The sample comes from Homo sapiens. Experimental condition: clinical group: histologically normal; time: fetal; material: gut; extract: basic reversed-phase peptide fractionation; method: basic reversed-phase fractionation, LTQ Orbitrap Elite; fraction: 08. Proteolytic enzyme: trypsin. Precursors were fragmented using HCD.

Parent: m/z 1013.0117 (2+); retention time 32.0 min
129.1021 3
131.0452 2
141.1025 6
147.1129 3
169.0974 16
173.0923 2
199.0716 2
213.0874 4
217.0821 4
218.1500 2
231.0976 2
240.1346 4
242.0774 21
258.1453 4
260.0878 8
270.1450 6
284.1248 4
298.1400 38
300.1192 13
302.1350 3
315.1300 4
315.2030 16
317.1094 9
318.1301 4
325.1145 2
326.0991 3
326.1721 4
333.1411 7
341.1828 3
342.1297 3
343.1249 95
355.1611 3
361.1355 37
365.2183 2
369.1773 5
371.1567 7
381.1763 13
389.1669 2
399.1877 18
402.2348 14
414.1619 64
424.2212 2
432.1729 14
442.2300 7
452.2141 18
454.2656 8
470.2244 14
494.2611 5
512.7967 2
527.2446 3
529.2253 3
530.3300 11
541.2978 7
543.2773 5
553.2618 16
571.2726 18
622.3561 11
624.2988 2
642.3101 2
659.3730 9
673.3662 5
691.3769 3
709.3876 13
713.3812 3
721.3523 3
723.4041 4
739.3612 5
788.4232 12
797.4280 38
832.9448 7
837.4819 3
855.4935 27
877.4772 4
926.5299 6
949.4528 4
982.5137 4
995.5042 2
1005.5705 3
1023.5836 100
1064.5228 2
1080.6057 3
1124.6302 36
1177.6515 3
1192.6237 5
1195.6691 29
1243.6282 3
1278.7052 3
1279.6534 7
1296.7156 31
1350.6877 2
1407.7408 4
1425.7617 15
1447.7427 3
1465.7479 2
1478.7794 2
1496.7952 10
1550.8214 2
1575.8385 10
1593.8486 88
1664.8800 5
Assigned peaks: 147.1129 y1 +K; 218.1500 y2 +A; 315.2030 y3 +P; 402.2348 y4 +S; 530.3300 y5 +K; 659.3730 y6 +E; 855.4935 y8 +PV; 926.5299 y9 +A; 1023.5836 y10 +P; 1124.6302 y11 +T; 1195.6691 y12 +A; 1296.7156 y13 +T; 1425.7617 y14 +E; 713.3812 y14^2+; 1496.7952 y15 +A; 1593.8486 y16 +P; 797.4280 y16^2+; 1664.8800 y17 +A; 832.9448 y17^2+; 131.0452 b1 +[Carbamyl]-S; 260.0878 b2 +E; 361.1355 b3 +T; 432.1729 b4 +A; 529.2253 b5 +P; 129.1021 y1-18; 837.4819 y8-18; 1005.5705 y10-18; 1177.6515 y12-18; 1278.7052 y13-18; 1407.7408 y14-18; 1478.7794 y15-18; 1575.8385 y16-18; 788.4232 y16-18^2+; 242.0774 b2-18; 343.1249 b3-18; 414.1619 b4-18; 333.1411 a3; 141.1025 int. AP-28; 169.0974 int. AP; 173.0923 int. TA; 213.0874 int. ET-18; 231.0976 int. ET; 240.1346 int. APA; 258.1453 int. EK; 270.1450 int. TAP; 284.1248 int. ETA-18; 298.1400 int. PAE; 302.1350 int. ETA; 326.1721 int. PVE; 341.1828 int. TAPA; 365.2183 int. PAPV; 369.1773 int. APAE; 399.1877 int. ETAP; 442.2300 int. EKSP; 454.2656 int. PVEK; 470.2244 int. PAETA; 494.2611 int. PAPVE; 541.2978 int. PVEKS; 571.2726 int. PAETAT; 622.3561 int. PAPVEK
First choice: [Carbamyl]-SETAPAETATPAPVEKSPAK (99%)
PTMs: carbamylation on the N-terminus
Elemental formula: C86H141N23O33
Bond coverage: 18 of 19
Protein match: Histone H1.5 (H1-5, P16401)
Location: 2-21
Observed mass: 2024.009 Da
Order not shown by the fragments: P13-V14